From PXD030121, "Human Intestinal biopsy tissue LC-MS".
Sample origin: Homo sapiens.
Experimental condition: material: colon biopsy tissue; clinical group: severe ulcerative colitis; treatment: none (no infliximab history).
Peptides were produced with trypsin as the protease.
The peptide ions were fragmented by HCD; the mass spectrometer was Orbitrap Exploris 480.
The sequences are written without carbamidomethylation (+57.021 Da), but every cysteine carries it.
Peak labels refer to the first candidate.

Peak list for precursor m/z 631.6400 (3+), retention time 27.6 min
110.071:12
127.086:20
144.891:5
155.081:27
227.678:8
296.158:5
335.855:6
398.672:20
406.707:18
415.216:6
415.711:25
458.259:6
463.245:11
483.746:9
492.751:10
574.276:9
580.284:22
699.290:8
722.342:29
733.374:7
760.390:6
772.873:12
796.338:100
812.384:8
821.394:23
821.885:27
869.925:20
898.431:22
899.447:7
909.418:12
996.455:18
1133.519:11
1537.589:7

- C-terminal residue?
  Arginine, written R.

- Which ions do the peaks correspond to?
  699.290: y5
796.338: y6 +P
398.672: y6^2
909.418: y7 +I
996.455: y8 +S
1133.519: y9 +H
722.342: y13^2
772.873: y14^2 +T
821.394: y15^2 +P
869.925: y16^2 +P
580.284: y16^3
898.431: y17^2 +G
155.081: b2 +PG
760.390: b9
492.751: b11^2 +HS
812.384: y15-18^2
483.746: b11-18^2
127.086: a2
296.158: internal PPT
110.071: imm H

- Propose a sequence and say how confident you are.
  PGPPTPAAAHSIPYNSCR, 0.99